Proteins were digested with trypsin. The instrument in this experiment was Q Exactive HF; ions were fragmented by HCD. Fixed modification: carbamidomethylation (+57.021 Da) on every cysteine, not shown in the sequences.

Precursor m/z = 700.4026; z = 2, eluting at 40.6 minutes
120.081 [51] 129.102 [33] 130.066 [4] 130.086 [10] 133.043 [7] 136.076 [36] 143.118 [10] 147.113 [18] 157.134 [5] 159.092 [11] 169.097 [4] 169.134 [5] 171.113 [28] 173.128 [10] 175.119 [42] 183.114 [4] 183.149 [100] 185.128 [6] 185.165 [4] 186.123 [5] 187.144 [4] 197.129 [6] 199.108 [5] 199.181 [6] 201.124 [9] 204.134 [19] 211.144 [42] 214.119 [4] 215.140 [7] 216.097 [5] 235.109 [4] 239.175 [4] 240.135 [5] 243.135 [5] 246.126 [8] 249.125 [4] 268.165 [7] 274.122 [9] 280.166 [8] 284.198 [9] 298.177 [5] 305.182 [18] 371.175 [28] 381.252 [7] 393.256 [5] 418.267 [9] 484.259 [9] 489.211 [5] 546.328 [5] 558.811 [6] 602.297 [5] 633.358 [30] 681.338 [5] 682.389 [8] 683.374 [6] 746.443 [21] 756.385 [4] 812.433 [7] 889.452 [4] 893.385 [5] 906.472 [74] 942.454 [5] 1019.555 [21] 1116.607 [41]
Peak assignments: y1-H2O 129.102; y1-NH3 130.086; immonium C(cam) 133.043; a2 143.118; y1 147.113; b2 171.113; y2-H2O 186.123; y2 204.134; internal-GLP 268.165; b3 284.198; y3 305.182; internal-PIC 371.175; b4 381.252; y4 418.267; internal-LPIC 484.259; internal-CLSQ 489.211; y5 546.328; y10²⁺ 558.811; y6 633.358; y7 746.443; y8-NH3 889.452; y8 906.472; y9 1019.555; y10 1116.607
Putative peptide: LGLPICLSQLTGK
Posterior probability: 0.50
Also possible: LGLPICISQLTGK (prob. 0.50)
These differ only by I and L, which have the same mass.
Measured neutral mass: 1398.791 Da